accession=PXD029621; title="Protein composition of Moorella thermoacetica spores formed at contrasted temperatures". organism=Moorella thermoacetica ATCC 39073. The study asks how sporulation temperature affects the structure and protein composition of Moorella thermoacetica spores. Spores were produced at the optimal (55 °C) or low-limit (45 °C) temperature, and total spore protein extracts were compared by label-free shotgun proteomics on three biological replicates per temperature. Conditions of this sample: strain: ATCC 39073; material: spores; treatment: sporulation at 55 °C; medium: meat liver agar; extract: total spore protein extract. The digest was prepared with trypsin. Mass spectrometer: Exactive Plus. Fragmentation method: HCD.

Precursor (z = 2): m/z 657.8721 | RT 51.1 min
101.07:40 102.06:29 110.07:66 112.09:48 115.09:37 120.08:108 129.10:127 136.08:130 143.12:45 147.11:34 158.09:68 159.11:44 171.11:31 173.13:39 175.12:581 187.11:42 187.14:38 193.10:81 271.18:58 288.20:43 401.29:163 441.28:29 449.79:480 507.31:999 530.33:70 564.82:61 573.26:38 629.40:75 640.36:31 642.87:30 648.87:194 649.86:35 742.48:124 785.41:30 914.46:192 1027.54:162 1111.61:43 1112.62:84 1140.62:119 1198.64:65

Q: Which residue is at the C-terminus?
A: Arginine, symbol R.

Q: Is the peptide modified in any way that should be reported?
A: The answer is no.

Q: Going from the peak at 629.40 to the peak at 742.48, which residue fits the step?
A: Between the peaks lies a gap of 113.08, matching leucine or isoleucine (L/I), for which the residue mass is 113.08.

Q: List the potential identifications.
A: VSDDRLVELIR
Confidence: 0.99

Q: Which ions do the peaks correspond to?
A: imm E 102.06 | imm R-NH3 112.09 | y1-NH3 158.09 | a2 159.11 | y1 175.12 | b2 187.11 | y2-NH3 271.18 | y2 288.20 | y3 401.29 | y7-NH3++ 441.28 | y7++ 449.79 | y8++ 507.31 | y4 530.33 | y9++ 564.82 | b5 573.26 | y5 629.40 | p-H2O++ 648.87 | y6 742.48 | b7 785.41 | b8 914.46 | b9 1027.54 | y9-NH3 1111.61 | a10 1112.62 | b10 1140.62 | y10-NH3 1198.64

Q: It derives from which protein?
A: S-adenosylmethionine synthase (metK, Q2RK28), residues 331 to 341; number of other genes with the same peptide: 1.

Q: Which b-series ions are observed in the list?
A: b2, b5, b7, b8, b9 and b10.